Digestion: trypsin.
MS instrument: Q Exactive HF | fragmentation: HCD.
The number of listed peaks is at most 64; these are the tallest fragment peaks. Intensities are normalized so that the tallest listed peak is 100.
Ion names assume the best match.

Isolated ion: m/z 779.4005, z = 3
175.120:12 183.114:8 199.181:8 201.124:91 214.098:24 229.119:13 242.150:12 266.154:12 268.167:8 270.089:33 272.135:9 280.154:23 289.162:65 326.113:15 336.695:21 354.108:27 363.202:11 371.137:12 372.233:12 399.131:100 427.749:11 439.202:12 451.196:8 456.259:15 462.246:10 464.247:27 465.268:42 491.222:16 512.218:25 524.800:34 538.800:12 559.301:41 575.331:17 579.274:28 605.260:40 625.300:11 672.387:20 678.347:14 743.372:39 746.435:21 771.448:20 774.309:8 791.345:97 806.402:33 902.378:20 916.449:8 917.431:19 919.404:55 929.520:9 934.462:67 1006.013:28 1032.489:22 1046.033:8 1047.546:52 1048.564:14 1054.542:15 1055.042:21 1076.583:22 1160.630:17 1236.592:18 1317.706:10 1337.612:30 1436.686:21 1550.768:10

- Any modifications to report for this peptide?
  Nope.

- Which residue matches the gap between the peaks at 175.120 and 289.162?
  Here the gap is 114.042, a match for asparagine (N) with its residue mass of 114.043.

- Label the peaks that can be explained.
  y1 (175.120) | a2 (201.124) | b2 (229.119) | internal PAV (268.167) | y2-NH3 (272.135) | y2 (289.162) | y7-H2O^2 (451.196) | internal PAVGH (462.246) | y4 (491.222) | internal PPAVGH (559.301) | internal PAVGHL (575.331) | y5 (605.260) | y6 (791.345) | y7-NH3 (902.378) | y7 (919.404) | y18^2 (1006.013) | y8 (1032.489) | y19-NH3^2 (1046.033) | y19^2 (1054.542) | y19^2 iso1 (1055.042) | y12 (1436.686)

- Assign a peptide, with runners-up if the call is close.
  DLPPAVGHLVTGFLQWNSDNR
P(correct): 99%

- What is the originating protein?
  Rhoptry kinase family protein ROP29 (TGRH88_087780, A0A7J6K9Y6), residues 532 to 552; the same sequence is also encoded elsewhere (other genes: 2).

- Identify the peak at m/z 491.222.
  m/z 491.222: y4, the last 4 residues (SDNR), charge 1+.

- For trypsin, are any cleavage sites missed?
  Missed cleavages: none.

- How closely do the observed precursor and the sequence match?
  The calculated value is m/z 779.3976, and the resulting error is +3.7 ppm.